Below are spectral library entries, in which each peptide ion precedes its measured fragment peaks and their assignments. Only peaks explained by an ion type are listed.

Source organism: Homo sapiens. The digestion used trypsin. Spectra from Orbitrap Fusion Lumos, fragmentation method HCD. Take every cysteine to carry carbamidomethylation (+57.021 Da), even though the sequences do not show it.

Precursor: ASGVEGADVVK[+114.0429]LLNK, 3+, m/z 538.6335
141.065=11.0 [b2-18]  147.112=23.1 [y1]  157.096=16.9 [internal GV]  159.076=46.6 [b2]  198.087=38.5 [b3-18]  201.123=9.7 [internal VE-28]
216.098=9.3 [b3]  229.118=10.5 [internal VE]  244.091=6.9 [internal GAD]  244.129=22.2 [y2-17]  261.156=53.3 [y2]  286.138=6.9 [internal GVE]
287.172=22.5 [a4]  315.166=12.8 [b4]  343.163=8.9 [internal GVEG]  356.230=9.9 [y3-18]  373.134=12.0 [internal EGAD]  374.240=32.6 [y3]
414.768=10.4 [y6^2]  426.200=21.2 [b5-18]  444.210=9.3 [b5]  464.303=7.4 [y7^2]  469.314=19.3 [y4-18]  487.324=44.2 [y4]
501.230=7.5 [b6]  568.379=8.7 [internal VK[+114.0429]LL]  577.330=12.4 [y10-17^2]  585.849=11.7 [y10^2]  641.360=16.9 [y11-18^2]  650.367=23.7 [y11^2]
687.296=13.6 [b8]  728.413=17.7 [y13^2]  729.461=91.5 [y5]  768.359=9.2 [b9-18]  811.496=10.2 [y6-17]  828.531=100.0 [y6]
927.599=28.5 [y7]  1042.624=43.3 [y8]  1113.669=13.7 [y9]  1170.683=43.6 [y10]
Conf.: 99%

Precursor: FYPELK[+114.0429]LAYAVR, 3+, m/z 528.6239
136.075=92.7 [imm Y]  175.118=16.9 [y1]  199.107=16.8 [internal PE-28]  207.112=6.7 [internal AY-28]  227.102=37.5 [internal PE]  235.107=5.8 [internal AY]
283.144=100.0 [a2]  311.139=15.0 [b2]  340.187=17.7 [internal PEL]  345.225=23.7 [y3]  508.289=52.2 [y4]  524.317=9.4 [y8^2]
537.242=8.0 [b4]  579.325=62.2 [y5]  582.325=21.6 [internal PELK[+114.0429]]  637.367=95.3 [y10^2]  692.409=64.9 [y6]  695.404=14.9 [internal PELK[+114.0429]L]
766.450=14.3 [internal PELK[+114.0429]LA]  934.546=32.7 [y7]  1047.635=37.3 [y8]  1176.682=14.7 [y9]
Conf.: 99%